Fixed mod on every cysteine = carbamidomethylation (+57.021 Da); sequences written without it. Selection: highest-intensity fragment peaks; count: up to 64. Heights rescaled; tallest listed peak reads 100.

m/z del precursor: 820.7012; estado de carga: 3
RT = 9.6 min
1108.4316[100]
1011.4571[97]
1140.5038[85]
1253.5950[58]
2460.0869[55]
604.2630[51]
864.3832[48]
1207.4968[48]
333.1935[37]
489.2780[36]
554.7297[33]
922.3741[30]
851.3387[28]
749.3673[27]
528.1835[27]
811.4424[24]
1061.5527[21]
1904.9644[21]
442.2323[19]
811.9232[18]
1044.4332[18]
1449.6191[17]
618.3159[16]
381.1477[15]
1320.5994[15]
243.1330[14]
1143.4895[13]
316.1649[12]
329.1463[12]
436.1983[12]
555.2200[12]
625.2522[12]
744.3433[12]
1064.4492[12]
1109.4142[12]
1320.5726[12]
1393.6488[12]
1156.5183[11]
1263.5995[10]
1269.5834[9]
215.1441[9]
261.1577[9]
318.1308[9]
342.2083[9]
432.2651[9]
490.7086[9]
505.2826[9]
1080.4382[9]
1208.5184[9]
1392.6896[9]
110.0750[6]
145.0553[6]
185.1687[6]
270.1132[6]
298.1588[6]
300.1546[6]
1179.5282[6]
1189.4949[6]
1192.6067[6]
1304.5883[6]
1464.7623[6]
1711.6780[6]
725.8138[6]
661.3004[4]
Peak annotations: y2 333.19 | y3 432.27 | y4 489.28 | y5 618.32 | y6 749.37 | y7 864.38 | y8 1011.46 | y9 1140.50 | y10 1253.60 | b4 381.15 | b5 528.18 | b6 625.25 | b8 851.34 | b9 922.37 | b11 1108.43 | b11++ 554.73 | b12 1207.50 | b12++ 604.26 | b13 1320.60 | b14 1449.62 | b20++ 1064.45 | y2-NH3 316.16 | b11-CH4SO 1044.43 | b12-H2O 1189.49 | a11 1080.44 | precursor 2460.09 | int(LE) 243.13
Potential peptides:
1. DGAHM[Oxidation]PPEAGEVLEFDMEGVWK, secure
PTMs: oxidation on M5
Molecular formula: C108H158N26O36S2
Precursor mass error: +1.8 ppm
Bond coverage: 15 of 21
Order not fixed by the main ion series: D1-H4, P7-E8, G10-E11, W21-K22

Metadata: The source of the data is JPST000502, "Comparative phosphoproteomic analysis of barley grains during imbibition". Recorded for this sample: organism: Hordeum vulgare; strain: Golden Promise; material: embryo; extract: phosphopeptide enrichment (HAMMOC, titania). Proteolysis was carried out with trypsin. Instrument of acquisition: TripleTOF 5600.